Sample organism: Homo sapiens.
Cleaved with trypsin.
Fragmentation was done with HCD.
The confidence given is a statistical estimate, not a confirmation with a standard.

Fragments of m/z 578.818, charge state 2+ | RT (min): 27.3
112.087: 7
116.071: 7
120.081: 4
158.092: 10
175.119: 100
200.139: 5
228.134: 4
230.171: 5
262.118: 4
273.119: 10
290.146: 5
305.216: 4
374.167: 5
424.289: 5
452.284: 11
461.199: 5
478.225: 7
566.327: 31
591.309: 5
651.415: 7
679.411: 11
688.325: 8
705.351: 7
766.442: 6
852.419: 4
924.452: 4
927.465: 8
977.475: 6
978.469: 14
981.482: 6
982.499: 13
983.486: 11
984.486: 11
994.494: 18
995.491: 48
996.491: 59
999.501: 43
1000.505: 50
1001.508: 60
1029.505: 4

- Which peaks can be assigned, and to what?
  175.119 = y1 +R, 290.146 = y2 +D, 478.225 = y4 +ST, 591.309 = y5 +I, 705.351 = y6 +N, 452.284 = b1 +[+304.2071]-F, 566.327 = b2 +N, 679.411 = b3 +I, 766.442 = b4 +S, 158.092 = y1-NH3, 273.119 = y2-NH3, 374.167 = y3-NH3, 461.199 = y4-NH3, 688.325 = y6-NH3, 424.289 = a1, 651.415 = a3, 112.087 = imm R-NH3, 120.081 = imm F, 305.216 = whole tag

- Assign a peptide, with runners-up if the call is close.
  [+304.2071]-FNISTDR
Confidence: near certain
Alternative assignments: -

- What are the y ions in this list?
  y1, y2, y4, y5 and y6.

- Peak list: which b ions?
  b1, b2, b3 and b4.

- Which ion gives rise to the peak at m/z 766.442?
  That peak, m/z 766.442, is b4: the first 4 residues (FNIS), charge 1+.

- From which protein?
  Cold shock domain-containing protein E1 (CSDE1, O75534), residues 318 to 324.